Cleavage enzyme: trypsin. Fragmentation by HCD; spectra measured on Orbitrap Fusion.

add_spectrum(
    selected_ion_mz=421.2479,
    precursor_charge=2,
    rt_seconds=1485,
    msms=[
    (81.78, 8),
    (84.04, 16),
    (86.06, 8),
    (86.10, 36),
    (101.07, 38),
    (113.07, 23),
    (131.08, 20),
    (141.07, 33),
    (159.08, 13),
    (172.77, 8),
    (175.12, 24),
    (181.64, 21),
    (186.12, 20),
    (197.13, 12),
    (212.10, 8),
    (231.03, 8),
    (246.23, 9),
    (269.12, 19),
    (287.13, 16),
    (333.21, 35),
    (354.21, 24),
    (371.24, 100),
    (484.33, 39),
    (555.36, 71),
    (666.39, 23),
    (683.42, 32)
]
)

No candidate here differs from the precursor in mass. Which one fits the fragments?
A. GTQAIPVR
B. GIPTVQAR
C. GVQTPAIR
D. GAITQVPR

A

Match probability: 99%
Labelled peaks: 175.12 y1, 371.24 y3, 484.33 y4, 555.36 y5, 683.42 y6, 159.08 b2, 287.13 b3, 354.21 y3-NH3, 666.39 y6-NH3, 141.07 b2-H2O, 269.12 b3-H2O, 131.08 a2, 197.13 internal PV, 84.04 Imm-Q-NH3, 86.10 Imm-L/I, 101.07 Imm-Q